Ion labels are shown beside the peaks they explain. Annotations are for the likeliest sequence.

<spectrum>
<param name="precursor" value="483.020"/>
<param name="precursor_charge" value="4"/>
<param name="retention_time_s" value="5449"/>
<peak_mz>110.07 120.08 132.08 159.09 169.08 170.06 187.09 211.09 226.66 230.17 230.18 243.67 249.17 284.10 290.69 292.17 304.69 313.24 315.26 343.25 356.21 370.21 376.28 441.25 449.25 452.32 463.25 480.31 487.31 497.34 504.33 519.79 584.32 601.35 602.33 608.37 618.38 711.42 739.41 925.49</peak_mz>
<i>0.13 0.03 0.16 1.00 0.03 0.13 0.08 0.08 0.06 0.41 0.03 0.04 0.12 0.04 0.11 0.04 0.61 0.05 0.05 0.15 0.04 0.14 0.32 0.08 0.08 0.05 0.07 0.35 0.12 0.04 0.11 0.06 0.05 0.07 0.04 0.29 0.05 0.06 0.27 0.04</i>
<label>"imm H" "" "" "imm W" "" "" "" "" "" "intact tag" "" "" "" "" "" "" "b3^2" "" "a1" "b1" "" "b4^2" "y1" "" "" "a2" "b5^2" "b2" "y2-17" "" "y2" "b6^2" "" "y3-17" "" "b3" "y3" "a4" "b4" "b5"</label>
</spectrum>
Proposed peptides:
#1 (tmt)-LHQMWLSWNQK(tmt) - 0.99
Elemental formula: C84[13C]8H139N21[15N]2O20S | Share of listed intensity explained: 77% | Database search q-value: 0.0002 | From protein: Perilipin-3 (PLIN3, O60664) | Location: 297-307 | Taxon: Homo sapiens

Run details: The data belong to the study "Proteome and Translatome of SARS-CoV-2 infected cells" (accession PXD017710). The sample material stems from Homo sapiens. Sample conditions: run type: fraction series; material: cells; fraction: 8. Proteins were subjected to digestion with trypsin. Measured on Q Exactive HF (HCD).